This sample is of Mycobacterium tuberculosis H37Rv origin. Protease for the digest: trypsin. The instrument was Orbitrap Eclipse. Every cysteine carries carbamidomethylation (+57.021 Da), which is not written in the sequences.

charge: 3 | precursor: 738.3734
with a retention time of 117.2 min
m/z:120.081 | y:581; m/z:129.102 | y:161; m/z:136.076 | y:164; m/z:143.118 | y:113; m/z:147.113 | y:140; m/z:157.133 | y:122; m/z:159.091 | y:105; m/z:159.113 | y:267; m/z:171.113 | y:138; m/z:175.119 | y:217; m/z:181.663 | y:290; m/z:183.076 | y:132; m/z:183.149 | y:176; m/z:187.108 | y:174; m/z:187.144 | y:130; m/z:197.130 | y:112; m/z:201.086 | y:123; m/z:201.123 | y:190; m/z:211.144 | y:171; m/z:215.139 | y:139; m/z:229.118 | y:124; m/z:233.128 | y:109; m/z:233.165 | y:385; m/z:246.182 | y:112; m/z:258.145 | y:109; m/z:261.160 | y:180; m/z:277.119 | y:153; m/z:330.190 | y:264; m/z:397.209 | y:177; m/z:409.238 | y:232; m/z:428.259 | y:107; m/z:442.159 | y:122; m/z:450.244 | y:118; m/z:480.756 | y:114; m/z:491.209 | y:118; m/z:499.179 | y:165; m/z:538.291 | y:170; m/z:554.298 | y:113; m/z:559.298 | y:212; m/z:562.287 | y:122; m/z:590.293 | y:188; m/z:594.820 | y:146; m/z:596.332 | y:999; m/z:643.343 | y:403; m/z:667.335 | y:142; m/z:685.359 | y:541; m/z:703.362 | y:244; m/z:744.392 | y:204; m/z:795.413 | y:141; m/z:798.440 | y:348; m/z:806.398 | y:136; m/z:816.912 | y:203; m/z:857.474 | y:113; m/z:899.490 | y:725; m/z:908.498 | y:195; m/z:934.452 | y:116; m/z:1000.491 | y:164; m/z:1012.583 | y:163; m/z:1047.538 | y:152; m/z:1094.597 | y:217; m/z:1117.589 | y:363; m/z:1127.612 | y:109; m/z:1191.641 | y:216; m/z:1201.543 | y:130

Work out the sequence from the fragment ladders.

The precursor ion (m/z 738.3734, charge 3+) has a neutral mass of 2212.098 Da.

Stepping through the y ions from the C-terminus, beginning from water plus a proton (19.018):
y1 147.113: +128.095 = K
y2 246.182: +99.069 = V
y3 409.238: +163.056 = Y
y4 538.291: +129.053 = E
y5 685.359: +147.068 = F
y6 798.440: +113.081 = L/I
y7 899.490: +101.050 = T
y8 1012.583: +113.093 = L/I
y9 1127.612: +115.029 = D
Taking the last y ion from MH+ leaves 1085.49 = a gap of unknown composition

The b series is read from the N-terminus and starts from a proton (1.007):
b2 261.160: +260.153 = a gap that could be F + L/I
b4 491.209: +230.049 = a gap consistent with D + D
b5 590.293: +99.084 = V
b6 703.362: +113.069 = L/I
b ion 1201.543: +498.181 = a gap of unknown composition

b 703.362 plus y 1127.612 differs from the neutral mass plus two protons by 383.14 = a gap of unknown composition

These steps get as far as [260.153 Da][230.049 Da]VL[383.14 Da]DLTLFEYVK, leaving the gaps open. L is written for L/I.

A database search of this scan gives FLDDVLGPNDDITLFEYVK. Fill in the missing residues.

- FL: calculated 260.152, observed 260.153
- DD: calculated 230.054, observed 230.049
- GPND: calculated 383.144, observed 383.14
Peptide mass: 2212.094 Da (calculated).

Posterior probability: 99%
Annotation: Imm-F = 120.081, y1-H2O = 129.102, Imm-Y = 136.076, y1 = 147.113, a2 = 233.165, y2 = 246.182, b2 = 261.160, y3 = 409.238, int. PNDD = 442.159, y7^2 = 450.244, b4 = 491.209, y4 = 538.291, a5 = 562.287, b5 = 590.293, y5-H2O = 667.335, y5 = 685.359, b6 = 703.362, y6 = 798.440, y7 = 899.490, y8 = 1012.583, y9 = 1127.612, b11 = 1201.543